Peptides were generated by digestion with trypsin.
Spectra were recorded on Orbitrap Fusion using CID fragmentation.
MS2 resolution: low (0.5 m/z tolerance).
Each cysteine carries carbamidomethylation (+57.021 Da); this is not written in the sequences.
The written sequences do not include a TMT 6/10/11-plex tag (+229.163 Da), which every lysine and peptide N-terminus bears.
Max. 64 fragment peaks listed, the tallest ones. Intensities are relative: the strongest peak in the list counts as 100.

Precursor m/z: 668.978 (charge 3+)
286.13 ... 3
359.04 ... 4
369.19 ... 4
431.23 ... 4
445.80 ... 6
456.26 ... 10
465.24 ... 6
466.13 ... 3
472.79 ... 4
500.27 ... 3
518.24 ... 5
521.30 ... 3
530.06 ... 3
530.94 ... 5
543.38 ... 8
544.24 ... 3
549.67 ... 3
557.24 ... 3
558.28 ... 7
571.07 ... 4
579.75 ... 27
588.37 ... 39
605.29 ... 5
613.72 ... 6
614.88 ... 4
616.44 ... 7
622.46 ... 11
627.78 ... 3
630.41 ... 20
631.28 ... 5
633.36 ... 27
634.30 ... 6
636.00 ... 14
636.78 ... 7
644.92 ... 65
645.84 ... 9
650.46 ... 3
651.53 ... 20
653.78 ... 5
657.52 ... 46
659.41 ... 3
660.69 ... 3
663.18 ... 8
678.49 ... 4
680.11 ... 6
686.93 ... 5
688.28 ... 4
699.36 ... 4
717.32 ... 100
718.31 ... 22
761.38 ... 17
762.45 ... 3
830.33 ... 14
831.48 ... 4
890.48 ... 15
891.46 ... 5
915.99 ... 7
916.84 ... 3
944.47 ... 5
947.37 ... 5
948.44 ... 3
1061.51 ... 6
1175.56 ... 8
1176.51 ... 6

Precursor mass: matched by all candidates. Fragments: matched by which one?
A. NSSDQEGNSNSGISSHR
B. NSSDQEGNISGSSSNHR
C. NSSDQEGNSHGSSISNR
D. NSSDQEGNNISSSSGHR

NSSDQEGNNISSSSGHR, candidate D.

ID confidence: 0.99
Peak identities: y3 369.19, b2 431.23, y4 456.26, y9^2+ 472.79, b3-18 500.27, b3 518.24, y5 543.38, y5 13C 544.24, y11^2+ 558.28, b9-18^2+ or b9-17^2+ 579.75, b9^2+ 588.37, y6 630.41, y6 13C 631.28, b4 633.36, b4 13C 634.30, b10-18^2+ 636.00, b10^2+ 644.92, y13^2+ 686.93, y7-18 699.36, y7 717.32, y7 13C 718.31, b5 761.38, b5 13C 762.45, y8 830.33, b6 890.48, b6 13C 891.46, b16^2+ 915.99, y9 944.47, b8 1061.51, b9 1175.56, b9 13C 1176.51